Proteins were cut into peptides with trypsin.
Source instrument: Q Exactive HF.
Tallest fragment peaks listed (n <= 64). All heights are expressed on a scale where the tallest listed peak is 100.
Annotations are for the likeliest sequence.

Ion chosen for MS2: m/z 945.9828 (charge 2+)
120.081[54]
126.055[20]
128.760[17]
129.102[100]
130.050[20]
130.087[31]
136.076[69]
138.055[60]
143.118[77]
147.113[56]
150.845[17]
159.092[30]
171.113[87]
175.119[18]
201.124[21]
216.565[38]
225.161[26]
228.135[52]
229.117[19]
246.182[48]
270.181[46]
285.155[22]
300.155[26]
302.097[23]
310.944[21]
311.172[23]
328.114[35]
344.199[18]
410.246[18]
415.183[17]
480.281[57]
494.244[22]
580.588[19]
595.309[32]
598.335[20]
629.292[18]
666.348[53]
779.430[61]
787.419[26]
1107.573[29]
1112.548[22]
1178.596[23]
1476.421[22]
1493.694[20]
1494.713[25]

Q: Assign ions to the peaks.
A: {"y1-H2O": 129.102, "y1-NH3": 130.087, "immonium Y": 136.076, "a2": 143.118, "y1": 147.113, "b2": 171.113, "internal-VQ": 228.135, "y2": 246.182, "b3": 270.181, "internal-VQG": 285.155, "internal-LAD": 300.155, "y4": 480.281, "y5": 595.309, "y6": 666.348, "y7": 779.430, "y10": 1107.573, "b12": 1112.548, "y11": 1178.596}

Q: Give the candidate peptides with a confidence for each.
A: GLVQGGSNADNVLADAYVK
How sure: 99%
Competing matches: none

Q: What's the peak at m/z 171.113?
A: m/z 171.113 is b2: the first 2 residues (GL), charge 1+.

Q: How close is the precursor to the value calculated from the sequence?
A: Compared with the calculated m/z (945.9814), the error amounts to +1.4 ppm.

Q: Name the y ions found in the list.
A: y1, y2, y4, y5, y6, y7, y10 and y11.